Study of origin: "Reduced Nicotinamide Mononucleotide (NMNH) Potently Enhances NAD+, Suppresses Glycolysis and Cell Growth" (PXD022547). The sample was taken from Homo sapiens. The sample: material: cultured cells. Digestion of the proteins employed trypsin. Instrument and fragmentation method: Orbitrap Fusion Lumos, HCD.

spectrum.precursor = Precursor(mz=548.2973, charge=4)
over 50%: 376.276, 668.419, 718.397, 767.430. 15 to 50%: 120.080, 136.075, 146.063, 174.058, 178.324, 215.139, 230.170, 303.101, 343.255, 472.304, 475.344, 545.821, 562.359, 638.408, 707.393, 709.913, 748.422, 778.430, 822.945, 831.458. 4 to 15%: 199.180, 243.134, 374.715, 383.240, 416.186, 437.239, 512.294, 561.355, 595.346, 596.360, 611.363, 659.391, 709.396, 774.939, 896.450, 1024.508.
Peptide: [Acetyl]-MELIQDTSRPPLEYVK[TMT6plex]
Match probability: 99%
PTMs: acetylation on the N-terminus and a TMT 6/10/11-plex tag on K16; Bonds covered: 10 of 15; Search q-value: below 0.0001; Measured neutral mass: 2189.160 Da
Marked peaks: immonium Y at 136.075; a1 at 146.063; b1 at 174.058; internal EL-CO at 215.139; whole tag at 230.170; internal EL at 243.134; b2 at 303.101; y1 at 376.276; b3 at 416.186; internal PPLE at 437.239; y2 at 475.344; y3 at 638.408; y9^2+ at 659.391; y10^2+ at 709.913; y11^2+ at 767.430; y12-NH3^2+ at 822.945; y12^2+ at 831.458